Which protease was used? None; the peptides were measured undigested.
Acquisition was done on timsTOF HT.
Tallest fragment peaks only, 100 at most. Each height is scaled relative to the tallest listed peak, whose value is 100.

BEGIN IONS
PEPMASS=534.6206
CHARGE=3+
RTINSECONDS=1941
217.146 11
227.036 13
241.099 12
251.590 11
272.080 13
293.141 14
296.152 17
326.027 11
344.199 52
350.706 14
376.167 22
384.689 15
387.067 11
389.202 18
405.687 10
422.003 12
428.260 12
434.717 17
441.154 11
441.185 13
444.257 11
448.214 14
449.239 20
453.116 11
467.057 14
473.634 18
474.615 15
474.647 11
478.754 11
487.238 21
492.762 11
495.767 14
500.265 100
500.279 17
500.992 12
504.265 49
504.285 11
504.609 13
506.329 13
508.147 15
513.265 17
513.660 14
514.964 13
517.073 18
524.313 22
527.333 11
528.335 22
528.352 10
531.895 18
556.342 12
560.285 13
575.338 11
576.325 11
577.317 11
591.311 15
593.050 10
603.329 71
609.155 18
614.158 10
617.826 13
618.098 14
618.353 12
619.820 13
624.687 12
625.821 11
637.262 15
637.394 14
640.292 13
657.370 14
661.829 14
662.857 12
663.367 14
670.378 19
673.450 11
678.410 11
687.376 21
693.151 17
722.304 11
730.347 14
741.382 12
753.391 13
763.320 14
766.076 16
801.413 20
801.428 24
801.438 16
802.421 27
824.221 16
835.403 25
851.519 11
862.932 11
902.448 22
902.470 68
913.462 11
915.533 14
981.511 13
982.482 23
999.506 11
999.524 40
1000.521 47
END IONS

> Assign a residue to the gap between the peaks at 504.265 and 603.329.
The match is valine (V): gap 99.064, residue mass 99.068.

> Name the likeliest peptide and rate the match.
KMPFVPTNYYTLK
P(correct): 0.99
Other contenders: nothing close

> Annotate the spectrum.
524.313: y4; 687.376: y5 +Y; 801.413: y6 +N; 902.470: y7 +T; 999.506: y8 +P; 500.265: y8^2+; 504.265: b4; 603.329: b5 +V; 801.428: b7 +PT; 981.511: y8-H2O; 982.482: y8-NH3; 662.857: y11-H2O^2+; 487.238: b4-NH3; 449.239: b8-H2O^2+; 575.338: a5; 344.199: int PFV; 376.167: int MPF

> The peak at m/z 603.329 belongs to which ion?
mz=603.329; ion=b5; description=the first 5 residues (KMPFV), charge 1+

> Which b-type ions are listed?
b4, b5 and b7.

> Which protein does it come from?
Aminomethyltransferase, mitochondrial (Amt, Q8CFA2), residues 391 to 403.